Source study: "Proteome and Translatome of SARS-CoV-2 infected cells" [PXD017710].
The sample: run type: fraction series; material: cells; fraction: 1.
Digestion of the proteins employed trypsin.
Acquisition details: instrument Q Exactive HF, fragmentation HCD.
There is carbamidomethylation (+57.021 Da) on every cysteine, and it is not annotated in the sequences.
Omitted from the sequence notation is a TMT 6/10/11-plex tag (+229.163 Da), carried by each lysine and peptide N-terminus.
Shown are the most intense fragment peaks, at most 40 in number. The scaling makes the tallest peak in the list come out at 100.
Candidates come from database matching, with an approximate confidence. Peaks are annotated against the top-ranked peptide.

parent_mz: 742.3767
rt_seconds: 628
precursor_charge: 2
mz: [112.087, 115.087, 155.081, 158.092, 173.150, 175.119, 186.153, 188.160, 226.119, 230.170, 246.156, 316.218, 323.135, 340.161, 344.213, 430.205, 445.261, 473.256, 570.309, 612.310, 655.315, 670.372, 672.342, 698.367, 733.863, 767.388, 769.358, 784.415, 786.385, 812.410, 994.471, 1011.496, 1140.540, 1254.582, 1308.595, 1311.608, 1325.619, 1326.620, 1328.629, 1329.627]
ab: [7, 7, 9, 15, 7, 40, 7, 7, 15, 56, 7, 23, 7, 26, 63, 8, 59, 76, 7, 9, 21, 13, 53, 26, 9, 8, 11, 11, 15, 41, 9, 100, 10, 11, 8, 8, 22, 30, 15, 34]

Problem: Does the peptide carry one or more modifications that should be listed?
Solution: No modification to report.

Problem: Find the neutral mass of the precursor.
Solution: 1482.739 Da, the result of (m/z minus 1.00728) times 2.

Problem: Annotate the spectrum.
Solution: [(112.087, "immonium R-17"), (155.081, "int. PG"), (158.092, "y1-17"), (175.119, "y1"), (226.119, "int. PQ"), (230.170, "whole tag"), (246.156, "y2"), (316.218, "a1"), (340.161, "int. PQN"), (344.213, "b1"), (430.205, "y4-17"), (445.261, "a2"), (473.256, "b2"), (570.309, "b3"), (655.315, "y7-17"), (670.372, "a4"), (672.342, "y7"), (698.367, "b4"), (733.863, "precursor-17^2+"), (769.358, "y8-17"), (784.415, "a5"), (786.385, "y8"), (812.410, "b5"), (994.471, "y10-17"), (1011.496, "y10"), (1140.540, "y11")]

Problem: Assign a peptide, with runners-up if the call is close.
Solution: NEPQNPGANSAR (99%)